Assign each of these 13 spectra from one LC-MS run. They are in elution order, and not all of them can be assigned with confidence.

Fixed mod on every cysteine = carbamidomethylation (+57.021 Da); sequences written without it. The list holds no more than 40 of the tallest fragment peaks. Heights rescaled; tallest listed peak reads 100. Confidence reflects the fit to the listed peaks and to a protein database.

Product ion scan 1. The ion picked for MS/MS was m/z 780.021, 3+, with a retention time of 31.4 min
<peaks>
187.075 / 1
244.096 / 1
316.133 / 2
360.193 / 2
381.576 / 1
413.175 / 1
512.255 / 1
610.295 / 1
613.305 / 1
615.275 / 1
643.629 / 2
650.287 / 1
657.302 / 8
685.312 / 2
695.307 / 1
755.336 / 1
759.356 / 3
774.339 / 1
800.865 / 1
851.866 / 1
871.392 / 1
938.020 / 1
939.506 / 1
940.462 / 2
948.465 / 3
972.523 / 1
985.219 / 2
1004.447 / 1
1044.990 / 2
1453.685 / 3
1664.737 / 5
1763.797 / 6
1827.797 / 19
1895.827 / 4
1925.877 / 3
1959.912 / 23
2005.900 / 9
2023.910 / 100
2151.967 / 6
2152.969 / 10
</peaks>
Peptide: DAGAPVYM(+15.99)YEFQHRPEM(+15.99)HK
Assignment confidence: fairly confident
Could also be: nothing close
Mods: oxidation on M8 and oxidation on M17
Marked peaks:
<peaks>
187.075 / 1 b2
244.096 / 1 b3
316.133 / 2 ?
360.193 / 2 PVY internal
381.576 / 1 ?
413.175 / 1 ?
512.255 / 1 ?
610.295 / 1 ?
613.305 / 1 y9++
615.275 / 1 ?
643.629 / 2 ?
650.287 / 1 ?
657.302 / 8 y5
685.312 / 2 ?
695.307 / 1 ?
755.336 / 1 ?
759.356 / 3 y11++
774.339 / 1 prec-NH3+++
800.865 / 1 ?
851.866 / 1 ?
871.392 / 1 ?
938.020 / 1 ?
939.506 / 1 ?
940.462 / 2 ?
948.465 / 3 ?
972.523 / 1 ?
985.219 / 2 ?
1004.447 / 1 ?
1044.990 / 2 ?
1453.685 / 3 ?
1664.737 / 5 y12
1763.797 / 6 y13-CH4SO
1827.797 / 19 y13
1895.827 / 4 ?
1925.877 / 3 ?
1959.912 / 23 y15-CH4SO
2005.900 / 9 y15-H2O
2023.910 / 100 y15
2151.967 / 6 y17
2152.969 / 10 y17 isotope
</peaks>

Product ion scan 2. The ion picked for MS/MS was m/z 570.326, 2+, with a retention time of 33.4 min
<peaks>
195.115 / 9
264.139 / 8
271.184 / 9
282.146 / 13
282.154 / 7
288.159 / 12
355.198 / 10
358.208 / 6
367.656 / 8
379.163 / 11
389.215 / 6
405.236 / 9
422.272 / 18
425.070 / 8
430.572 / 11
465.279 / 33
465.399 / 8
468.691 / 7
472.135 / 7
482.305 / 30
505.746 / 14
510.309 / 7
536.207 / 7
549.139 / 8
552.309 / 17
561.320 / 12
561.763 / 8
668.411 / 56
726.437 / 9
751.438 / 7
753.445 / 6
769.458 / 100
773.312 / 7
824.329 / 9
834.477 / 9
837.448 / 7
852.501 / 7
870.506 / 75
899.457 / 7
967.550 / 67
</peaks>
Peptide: ATPTTVSPPLR
Assignment confidence: confident
Could also be: nothing close
Mods: none
Marked peaks:
<peaks>
195.115 / 9 PP internal
264.139 / 8 ?
271.184 / 9 ?
282.146 / 13 SPP internal
282.154 / 7 ?
288.159 / 12 ?
355.198 / 10 ?
358.208 / 6 ?
367.656 / 8 ?
379.163 / 11 ?
389.215 / 6 ?
405.236 / 9 ?
422.272 / 18 ?
425.070 / 8 ?
430.572 / 11 ?
465.279 / 33 y4-NH3
465.399 / 8 ?
468.691 / 7 ?
472.135 / 7 ?
482.305 / 30 y4
505.746 / 14 ?
510.309 / 7 ?
536.207 / 7 ?
549.139 / 8 ?
552.309 / 17 y5-NH3
561.320 / 12 prec-H2O++
561.763 / 8 ?
668.411 / 56 y6
726.437 / 9 ?
751.438 / 7 y7-H2O
753.445 / 6 ?
769.458 / 100 y7
773.312 / 7 ?
824.329 / 9 ?
834.477 / 9 ?
837.448 / 7 ?
852.501 / 7 y8-H2O
870.506 / 75 y8
899.457 / 7 ?
967.550 / 67 y9
</peaks>

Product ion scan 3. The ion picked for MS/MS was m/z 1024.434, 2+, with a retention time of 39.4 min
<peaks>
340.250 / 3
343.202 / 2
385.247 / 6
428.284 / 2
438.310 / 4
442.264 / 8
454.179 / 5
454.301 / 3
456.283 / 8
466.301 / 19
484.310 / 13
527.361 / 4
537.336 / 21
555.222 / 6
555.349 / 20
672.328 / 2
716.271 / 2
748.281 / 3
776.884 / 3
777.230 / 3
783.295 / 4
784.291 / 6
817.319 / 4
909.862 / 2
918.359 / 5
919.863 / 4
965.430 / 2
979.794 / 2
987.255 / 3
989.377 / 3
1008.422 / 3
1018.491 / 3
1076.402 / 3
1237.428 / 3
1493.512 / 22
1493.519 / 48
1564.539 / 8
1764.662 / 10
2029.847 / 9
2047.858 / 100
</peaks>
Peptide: IVATTAPCCSGDM(+15.99)ITCM(+15.99)K
Assignment confidence: fairly confident
Could also be: nothing close
Mods: oxidation on M13 and oxidation on M17
Marked peaks:
<peaks>
340.250 / 3 ?
343.202 / 2 ?
385.247 / 6 b4
428.284 / 2 ?
438.310 / 4 ?
442.264 / 8 ?
454.179 / 5 y3
454.301 / 3 ?
456.283 / 8 ?
466.301 / 19 ?
484.310 / 13 ?
527.361 / 4 ?
537.336 / 21 ?
555.222 / 6 y4
555.349 / 20 ?
672.328 / 2 ?
716.271 / 2 ?
748.281 / 3 ?
776.884 / 3 ?
777.230 / 3 ?
783.295 / 4 ?
784.291 / 6 ?
817.319 / 4 ?
909.862 / 2 y16-NH3++
918.359 / 5 y16++
919.863 / 4 ?
965.430 / 2 ?
979.794 / 2 ?
987.255 / 3 ?
989.377 / 3 ?
1008.422 / 3 ?
1018.491 / 3 ?
1076.402 / 3 ?
1237.428 / 3 ?
1493.512 / 22 ?
1493.519 / 48 ?
1564.539 / 8 ?
1764.662 / 10 y15
2029.847 / 9 ?
2047.858 / 100 prec
</peaks>

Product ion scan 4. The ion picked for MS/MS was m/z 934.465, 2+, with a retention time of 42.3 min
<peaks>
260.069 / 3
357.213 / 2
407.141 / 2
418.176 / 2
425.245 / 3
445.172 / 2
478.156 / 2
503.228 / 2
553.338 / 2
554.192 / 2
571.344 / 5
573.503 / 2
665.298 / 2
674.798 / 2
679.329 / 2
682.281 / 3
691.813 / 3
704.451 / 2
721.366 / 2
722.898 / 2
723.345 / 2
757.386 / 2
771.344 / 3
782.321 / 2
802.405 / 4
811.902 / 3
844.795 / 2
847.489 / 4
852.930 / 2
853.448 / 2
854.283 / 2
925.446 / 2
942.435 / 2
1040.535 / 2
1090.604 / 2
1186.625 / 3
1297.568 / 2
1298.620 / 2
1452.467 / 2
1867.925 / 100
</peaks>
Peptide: YTCEKPGGQYLPVEVK
Assignment confidence: tentative
Could also be: YTCEKPGGQYIPVEVK - tentative
Leucine and isoleucine cannot be told apart here.
Marked peaks under the best match:
<peaks>
260.069 / 3 ?
357.213 / 2 y3-H2O
407.141 / 2 b3-H2O
418.176 / 2 ?
425.245 / 3 ?
445.172 / 2 ?
478.156 / 2 ?
503.228 / 2 ?
553.338 / 2 y5-H2O
554.192 / 2 b4
571.344 / 5 y5
573.503 / 2 ?
665.298 / 2 ?
674.798 / 2 ?
679.329 / 2 ?
682.281 / 3 b5
691.813 / 3 ?
704.451 / 2 ?
721.366 / 2 ?
722.898 / 2 ?
723.345 / 2 ?
757.386 / 2 ?
771.344 / 3 ?
782.321 / 2 ?
802.405 / 4 y14++
811.902 / 3 ?
844.795 / 2 ?
847.489 / 4 y7
852.930 / 2 y15++
853.448 / 2 ?
854.283 / 2 ?
925.446 / 2 prec-H2O++
942.435 / 2 ?
1040.535 / 2 ?
1090.604 / 2 ?
1186.625 / 3 y11
1297.568 / 2 b11
1298.620 / 2 ?
1452.467 / 2 ?
1867.925 / 100 prec
</peaks>

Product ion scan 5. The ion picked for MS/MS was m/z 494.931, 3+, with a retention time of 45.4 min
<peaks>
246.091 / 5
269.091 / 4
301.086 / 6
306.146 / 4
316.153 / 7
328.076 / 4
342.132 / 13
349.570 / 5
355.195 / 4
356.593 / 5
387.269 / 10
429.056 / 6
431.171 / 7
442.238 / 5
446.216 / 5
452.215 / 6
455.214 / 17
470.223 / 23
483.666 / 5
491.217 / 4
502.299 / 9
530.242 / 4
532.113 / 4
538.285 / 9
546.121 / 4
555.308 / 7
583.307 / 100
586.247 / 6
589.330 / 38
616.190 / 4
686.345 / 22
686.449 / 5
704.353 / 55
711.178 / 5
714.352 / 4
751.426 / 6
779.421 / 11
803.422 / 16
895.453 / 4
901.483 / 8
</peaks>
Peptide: KPEDLPVDSDLVR
Assignment confidence: confident
Could also be: nothing close
Mods: none
Marked peaks:
<peaks>
246.091 / 5 ?
269.091 / 4 ?
301.086 / 6 ?
306.146 / 4 ?
316.153 / 7 ?
328.076 / 4 ?
342.132 / 13 ?
349.570 / 5 ?
355.195 / 4 b3
356.593 / 5 ?
387.269 / 10 y3
429.056 / 6 ?
431.171 / 7 ?
442.238 / 5 ?
446.216 / 5 ?
452.215 / 6 b4-H2O
455.214 / 17 PEDL internal
470.223 / 23 b4
483.666 / 5 ?
491.217 / 4 ?
502.299 / 9 y4
530.242 / 4 ?
532.113 / 4 ?
538.285 / 9 ?
546.121 / 4 ?
555.308 / 7 a5
583.307 / 100 b5
586.247 / 6 ?
589.330 / 38 y5
616.190 / 4 ?
686.345 / 22 y6-H2O
686.449 / 5 ?
704.353 / 55 y6
711.178 / 5 ?
714.352 / 4 ?
751.426 / 6 a7
779.421 / 11 b7
803.422 / 16 y7
895.453 / 4 ?
901.483 / 8 ?
</peaks>

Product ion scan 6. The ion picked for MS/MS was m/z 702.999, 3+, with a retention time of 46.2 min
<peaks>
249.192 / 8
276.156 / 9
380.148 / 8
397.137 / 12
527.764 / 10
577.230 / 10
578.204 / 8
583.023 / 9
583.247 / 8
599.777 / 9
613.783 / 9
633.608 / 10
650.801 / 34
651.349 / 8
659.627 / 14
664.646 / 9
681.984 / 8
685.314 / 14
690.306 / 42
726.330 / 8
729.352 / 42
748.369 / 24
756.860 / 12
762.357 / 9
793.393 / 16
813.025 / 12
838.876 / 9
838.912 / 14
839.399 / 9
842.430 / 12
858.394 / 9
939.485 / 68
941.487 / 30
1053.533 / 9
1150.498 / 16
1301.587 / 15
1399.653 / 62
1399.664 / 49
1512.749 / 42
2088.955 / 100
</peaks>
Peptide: QSSEYLVSCNPLTHTNEK
Assignment confidence: fairly confident
Could also be: nothing close
Mods: only the fixed ones
Marked peaks:
<peaks>
249.192 / 8 ?
276.156 / 9 y2
380.148 / 8 SEY internal
397.137 / 12 ?
527.764 / 10 ?
577.230 / 10 b5-H2O
578.204 / 8 b5-NH3
583.023 / 9 ?
583.247 / 8 ?
599.777 / 9 ?
613.783 / 9 ?
633.608 / 10 ?
650.801 / 34 y11++
651.349 / 8 ?
659.627 / 14 ?
664.646 / 9 ?
681.984 / 8 ?
685.314 / 14 ?
690.306 / 42 b6-H2O
726.330 / 8 ?
729.352 / 42 y6
748.369 / 24 y13-NH3++
756.860 / 12 ?
762.357 / 9 ?
793.393 / 16 ?
813.025 / 12 ?
838.876 / 9 ?
838.912 / 14 ?
839.399 / 9 ?
842.430 / 12 y7
858.394 / 9 ?
939.485 / 68 y8
941.487 / 30 ?
1053.533 / 9 y9
1150.498 / 16 ?
1301.587 / 15 ?
1399.653 / 62 ?
1399.664 / 49 y12
1512.749 / 42 y13
2088.955 / 100 ?
</peaks>

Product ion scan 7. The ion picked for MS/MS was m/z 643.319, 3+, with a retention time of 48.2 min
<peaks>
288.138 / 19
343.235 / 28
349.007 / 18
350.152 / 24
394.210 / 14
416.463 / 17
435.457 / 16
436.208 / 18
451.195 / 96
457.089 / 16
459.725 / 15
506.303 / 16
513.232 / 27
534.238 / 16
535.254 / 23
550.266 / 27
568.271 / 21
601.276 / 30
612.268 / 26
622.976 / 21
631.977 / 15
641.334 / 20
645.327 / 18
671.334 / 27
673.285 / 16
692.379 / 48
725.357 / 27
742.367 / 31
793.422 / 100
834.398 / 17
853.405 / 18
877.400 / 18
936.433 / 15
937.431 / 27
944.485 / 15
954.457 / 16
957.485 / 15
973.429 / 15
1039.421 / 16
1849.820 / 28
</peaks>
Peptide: ETKPGETQTYTWYVPK
Assignment confidence: fairly confident
Could also be: nothing close
Mods: none
Marked peaks:
<peaks>
288.138 / 19 ?
343.235 / 28 y3
349.007 / 18 ?
350.152 / 24 ?
394.210 / 14 ?
416.463 / 17 ?
435.457 / 16 ?
436.208 / 18 b8++
451.195 / 96 YTW internal
457.089 / 16 ?
459.725 / 15 ?
506.303 / 16 y4
513.232 / 27 PGETQ internal
534.238 / 16 ?
535.254 / 23 ?
550.266 / 27 TWYV internal
568.271 / 21 b10++
601.276 / 30 ?
612.268 / 26 ?
622.976 / 21 ?
631.977 / 15 ?
641.334 / 20 ?
645.327 / 18 ?
671.334 / 27 ?
673.285 / 16 ?
692.379 / 48 y5
725.357 / 27 b7-H2O
742.367 / 31 ?
793.422 / 100 y6
834.398 / 17 b14-NH3++
853.405 / 18 b8-H2O
877.400 / 18 ?
936.433 / 15 ?
937.431 / 27 ?
944.485 / 15 ?
954.457 / 16 b9-H2O
957.485 / 15 ?
973.429 / 15 ?
1039.421 / 16 ?
1849.820 / 28 ?
</peaks>

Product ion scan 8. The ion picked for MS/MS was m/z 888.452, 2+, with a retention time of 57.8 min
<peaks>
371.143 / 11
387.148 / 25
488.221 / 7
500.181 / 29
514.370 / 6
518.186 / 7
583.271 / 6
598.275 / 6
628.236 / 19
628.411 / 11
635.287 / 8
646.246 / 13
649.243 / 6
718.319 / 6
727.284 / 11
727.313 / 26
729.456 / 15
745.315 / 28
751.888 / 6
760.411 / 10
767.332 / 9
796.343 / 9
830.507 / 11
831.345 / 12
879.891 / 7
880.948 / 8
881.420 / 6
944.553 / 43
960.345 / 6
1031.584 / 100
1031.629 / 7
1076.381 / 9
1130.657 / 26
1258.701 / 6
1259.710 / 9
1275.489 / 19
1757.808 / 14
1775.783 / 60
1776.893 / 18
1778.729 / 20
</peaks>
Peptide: EQMEQVSGGTTNLILR
Assignment confidence: confident
Could also be: nothing close
Mods: none
Marked peaks:
<peaks>
371.143 / 11 b3-H2O
387.148 / 25 ?
488.221 / 7 ?
500.181 / 29 b4-H2O
514.370 / 6 y4
518.186 / 7 b4
583.271 / 6 ?
598.275 / 6 ?
628.236 / 19 b5-H2O
628.411 / 11 y5
635.287 / 8 ?
646.246 / 13 b5
649.243 / 6 ?
718.319 / 6 ?
727.284 / 11 ?
727.313 / 26 b6-H2O
729.456 / 15 y6
745.315 / 28 b6
751.888 / 6 ?
760.411 / 10 ?
767.332 / 9 ?
796.343 / 9 ?
830.507 / 11 y7
831.345 / 12 ?
879.891 / 7 ?
880.948 / 8 ?
881.420 / 6 ?
944.553 / 43 y9
960.345 / 6 ?
1031.584 / 100 y10
1031.629 / 7 ?
1076.381 / 9 ?
1130.657 / 26 y11
1258.701 / 6 y12
1259.710 / 9 y12 isotope
1275.489 / 19 ?
1757.808 / 14 ?
1775.783 / 60 ?
1776.893 / 18 ?
1778.729 / 20 ?
</peaks>

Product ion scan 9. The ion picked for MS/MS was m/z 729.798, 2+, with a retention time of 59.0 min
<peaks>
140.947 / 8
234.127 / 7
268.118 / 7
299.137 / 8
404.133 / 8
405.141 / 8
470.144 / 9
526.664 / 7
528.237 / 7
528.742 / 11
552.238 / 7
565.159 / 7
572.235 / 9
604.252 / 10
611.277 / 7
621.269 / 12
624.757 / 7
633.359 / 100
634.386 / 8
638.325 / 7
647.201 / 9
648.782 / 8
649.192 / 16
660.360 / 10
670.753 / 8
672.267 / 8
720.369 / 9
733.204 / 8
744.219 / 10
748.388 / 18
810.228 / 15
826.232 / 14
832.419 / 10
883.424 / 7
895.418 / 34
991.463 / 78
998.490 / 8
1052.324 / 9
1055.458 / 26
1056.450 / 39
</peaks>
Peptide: CGWCM(+15.99)DPEFLK
Assignment confidence: confident
Could also be: nothing close
Mods: oxidation on M5
Marked peaks:
<peaks>
140.947 / 8 ?
234.127 / 7 ?
268.118 / 7 ?
299.137 / 8 ?
404.133 / 8 b3
405.141 / 8 ?
470.144 / 9 ?
526.664 / 7 ?
528.237 / 7 y8++
528.742 / 11 ?
552.238 / 7 ?
565.159 / 7 ?
572.235 / 9 ?
604.252 / 10 ?
611.277 / 7 ?
621.269 / 12 y9++
624.757 / 7 ?
633.359 / 100 y5
634.386 / 8 ?
638.325 / 7 ?
647.201 / 9 b5-CH4SO
648.782 / 8 ?
649.192 / 16 ?
660.360 / 10 ?
670.753 / 8 ?
672.267 / 8 ?
720.369 / 9 ?
733.204 / 8 ?
744.219 / 10 ?
748.388 / 18 y6
810.228 / 15 ?
826.232 / 14 b6
832.419 / 10 ?
883.424 / 7 ?
895.418 / 34 y7
991.463 / 78 ?
998.490 / 8 ?
1052.324 / 9 b8
1055.458 / 26 y8
1056.450 / 39 ?
</peaks>

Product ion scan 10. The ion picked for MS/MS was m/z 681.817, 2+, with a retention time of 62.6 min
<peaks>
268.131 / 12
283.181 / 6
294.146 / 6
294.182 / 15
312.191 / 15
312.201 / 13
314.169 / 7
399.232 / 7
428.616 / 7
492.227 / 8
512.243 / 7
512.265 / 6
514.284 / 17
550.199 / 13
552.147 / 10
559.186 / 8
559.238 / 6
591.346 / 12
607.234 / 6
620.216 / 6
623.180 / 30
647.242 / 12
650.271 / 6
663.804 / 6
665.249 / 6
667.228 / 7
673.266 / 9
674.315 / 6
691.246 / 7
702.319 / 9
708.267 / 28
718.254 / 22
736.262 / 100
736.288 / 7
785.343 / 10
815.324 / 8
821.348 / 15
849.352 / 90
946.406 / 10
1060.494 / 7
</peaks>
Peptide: ICEM(+15.99)DAIPITSP
Assignment confidence: fairly confident
Could also be: nothing close
Mods: oxidation on M4
Marked peaks:
<peaks>
268.131 / 12 ?
283.181 / 6 ?
294.146 / 6 ?
294.182 / 15 PIT-H2O internal
312.191 / 15 PIT internal
312.201 / 13 ?
314.169 / 7 ?
399.232 / 7 ?
428.616 / 7 ?
492.227 / 8 ?
512.243 / 7 ?
512.265 / 6 ?
514.284 / 17 y5
550.199 / 13 b4
552.147 / 10 ?
559.186 / 8 ?
559.238 / 6 ?
591.346 / 12 ?
607.234 / 6 ?
620.216 / 6 ?
623.180 / 30 ?
647.242 / 12 ?
650.271 / 6 ?
663.804 / 6 ?
665.249 / 6 ?
667.228 / 7 ?
673.266 / 9 ?
674.315 / 6 ?
691.246 / 7 ?
702.319 / 9 ?
708.267 / 28 a6
718.254 / 22 b6-H2O
736.262 / 100 b6
736.288 / 7 ?
785.343 / 10 ?
815.324 / 8 ?
821.348 / 15 a7
849.352 / 90 b7
946.406 / 10 b8
1060.494 / 7 ?
</peaks>

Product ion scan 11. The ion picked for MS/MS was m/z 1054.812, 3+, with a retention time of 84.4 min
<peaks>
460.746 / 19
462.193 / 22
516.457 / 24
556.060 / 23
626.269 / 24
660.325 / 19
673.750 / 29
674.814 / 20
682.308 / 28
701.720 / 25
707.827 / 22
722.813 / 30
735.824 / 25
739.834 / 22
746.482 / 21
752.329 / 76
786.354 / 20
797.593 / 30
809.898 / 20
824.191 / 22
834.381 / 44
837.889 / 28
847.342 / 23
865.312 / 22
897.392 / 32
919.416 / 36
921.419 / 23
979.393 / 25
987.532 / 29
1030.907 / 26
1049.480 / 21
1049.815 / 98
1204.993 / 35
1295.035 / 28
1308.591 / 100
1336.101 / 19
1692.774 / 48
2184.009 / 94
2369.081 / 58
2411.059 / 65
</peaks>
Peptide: M(+15.99)GTSVM(+15.99)LPTAGGDLDLTYTNLNADGTCWR
Assignment confidence: tentative
Could also be: nothing close
Marked peaks:
<peaks>
460.746 / 19 ?
462.193 / 22 ?
516.457 / 24 ?
556.060 / 23 ?
626.269 / 24 ?
660.325 / 19 ?
673.750 / 29 ?
674.814 / 20 ?
682.308 / 28 ?
701.720 / 25 ?
707.827 / 22 ?
722.813 / 30 ?
735.824 / 25 y12++
739.834 / 22 ?
746.482 / 21 ?
752.329 / 76 b7
786.354 / 20 y13++
797.593 / 30 ?
809.898 / 20 ?
824.191 / 22 ?
834.381 / 44 y14-NH3++
837.889 / 28 ?
847.342 / 23 y7-H2O
865.312 / 22 ?
897.392 / 32 ?
919.416 / 36 ?
921.419 / 23 ?
979.393 / 25 y8
987.532 / 29 ?
1030.907 / 26 ?
1049.480 / 21 ?
1049.815 / 98 ?
1204.993 / 35 ?
1295.035 / 28 ?
1308.591 / 100 ?
1336.101 / 19 y24++
1692.774 / 48 b17
2184.009 / 94 b21
2369.081 / 58 b23
2411.059 / 65 y22
</peaks>

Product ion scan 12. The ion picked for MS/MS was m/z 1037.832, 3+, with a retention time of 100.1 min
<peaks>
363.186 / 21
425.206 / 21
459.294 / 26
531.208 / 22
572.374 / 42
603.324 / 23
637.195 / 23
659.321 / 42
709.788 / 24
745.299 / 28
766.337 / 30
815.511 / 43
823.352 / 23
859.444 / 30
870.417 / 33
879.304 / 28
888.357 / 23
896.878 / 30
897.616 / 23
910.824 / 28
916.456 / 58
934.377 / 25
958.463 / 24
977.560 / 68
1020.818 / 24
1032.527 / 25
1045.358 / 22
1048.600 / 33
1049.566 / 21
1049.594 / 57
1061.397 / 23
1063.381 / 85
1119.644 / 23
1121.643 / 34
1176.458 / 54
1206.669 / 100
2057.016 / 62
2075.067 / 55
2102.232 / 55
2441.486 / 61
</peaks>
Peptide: MQCEAEEGQLASTLDELSAAYLELQALK
Assignment confidence: fairly confident
Could also be: nothing close
Mods: only the fixed ones
Marked peaks:
<peaks>
363.186 / 21 ?
425.206 / 21 ?
459.294 / 26 y4
531.208 / 22 ?
572.374 / 42 y5
603.324 / 23 ?
637.195 / 23 ?
659.321 / 42 ?
709.788 / 24 ?
745.299 / 28 ?
766.337 / 30 ?
815.511 / 43 ?
823.352 / 23 ?
859.444 / 30 ?
870.417 / 33 ?
879.304 / 28 ?
888.357 / 23 ?
896.878 / 30 ?
897.616 / 23 ?
910.824 / 28 ?
916.456 / 58 ?
934.377 / 25 ?
958.463 / 24 ?
977.560 / 68 y8
1020.818 / 24 ?
1032.527 / 25 ?
1045.358 / 22 b9-H2O
1048.600 / 33 y9
1049.566 / 21 ?
1049.594 / 57 ?
1061.397 / 23 ?
1063.381 / 85 b9
1119.644 / 23 y10
1121.643 / 34 ?
1176.458 / 54 b10
1206.669 / 100 y11
2057.016 / 62 ?
2075.067 / 55 ?
2102.232 / 55 ?
2441.486 / 61 ?
</peaks>

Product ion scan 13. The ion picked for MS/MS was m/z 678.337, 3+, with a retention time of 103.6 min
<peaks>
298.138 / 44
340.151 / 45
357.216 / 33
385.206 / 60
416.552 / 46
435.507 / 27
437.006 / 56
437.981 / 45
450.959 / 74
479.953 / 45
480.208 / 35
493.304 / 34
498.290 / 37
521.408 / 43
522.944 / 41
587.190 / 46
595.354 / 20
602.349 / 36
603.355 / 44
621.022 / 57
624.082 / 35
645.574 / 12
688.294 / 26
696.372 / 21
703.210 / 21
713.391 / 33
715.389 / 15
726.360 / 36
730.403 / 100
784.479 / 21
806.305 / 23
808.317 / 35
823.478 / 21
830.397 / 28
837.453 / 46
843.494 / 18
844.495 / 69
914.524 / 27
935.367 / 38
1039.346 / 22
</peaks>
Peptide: EAALIDMMDEAIQDLLNK
Assignment confidence: fairly confident
Could also be: nothing close
Mods: none
Marked peaks:
<peaks>
298.138 / 44 ?
340.151 / 45 ?
357.216 / 33 y3-NH3
385.206 / 60 b4
416.552 / 46 ?
435.507 / 27 ?
437.006 / 56 ?
437.981 / 45 ?
450.959 / 74 ?
479.953 / 45 ?
480.208 / 35 ?
493.304 / 34 ?
498.290 / 37 b5
521.408 / 43 ?
522.944 / 41 ?
587.190 / 46 ?
595.354 / 20 ?
602.349 / 36 y5
603.355 / 44 ?
621.022 / 57 ?
624.082 / 35 ?
645.574 / 12 ?
688.294 / 26 ?
696.372 / 21 ?
703.210 / 21 ?
713.391 / 33 ?
715.389 / 15 ?
726.360 / 36 ?
730.403 / 100 y6
784.479 / 21 ?
806.305 / 23 ?
808.317 / 35 ?
823.478 / 21 ?
830.397 / 28 ?
837.453 / 46 ?
843.494 / 18 y7
844.495 / 69 ?
914.524 / 27 y8
935.367 / 38 ?
1039.346 / 22 ?
</peaks>

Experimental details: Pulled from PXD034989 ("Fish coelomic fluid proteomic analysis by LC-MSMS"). Enzyme: trypsin. Source instrument: timsTOF Pro.